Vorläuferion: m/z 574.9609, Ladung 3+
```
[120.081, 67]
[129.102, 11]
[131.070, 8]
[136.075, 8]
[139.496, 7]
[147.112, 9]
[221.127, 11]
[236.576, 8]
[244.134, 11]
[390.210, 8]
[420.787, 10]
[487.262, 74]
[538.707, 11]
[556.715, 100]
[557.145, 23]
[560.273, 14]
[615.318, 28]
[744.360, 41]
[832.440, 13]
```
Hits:
#1 KSVVSTETFEQPSQR, strong, 90%
Formula: C73H119N21O27; Calculated mass: 1721.8584 Da; Precursor mass error: +1.4 ppm; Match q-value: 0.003; Neutral mass: 1721.861 Da
Annotated peaks: imm. F (120.08), y4^2 (244.13), y3 (390.21), y4 (487.26), y5 (615.32), y6 (744.36), b8 (832.44)

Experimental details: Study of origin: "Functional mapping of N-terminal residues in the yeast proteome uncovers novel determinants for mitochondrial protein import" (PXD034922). Organism(s): Saccharomyces cerevisiae. The study tests whether N-terminal acetyltransferases NatA, NatB and NatC bind translating ribosomes that make specific sets of proteins, especially mitochondrial precursors for NatC. Protein A-tagged catalytic subunits (Ard1p, Nat3p, Mak3p) were immunoprecipitated by selective translating ribosome affinity purification, with an untagged strain as control. Co-purified proteins were identified by label-free LC-MS/MS in two independent experiments. Recorded for this sample: strain: BY4741; material: cells; genotype: MAK3-protein A tagged; treatment: bait Mak3p (NatC); extract: IgG affinity purification of translating ribosomes (sel-TRAP). The proteins were cleaved with trypsin. Note that the data were acquired on Q Exactive with HCD fragmentation.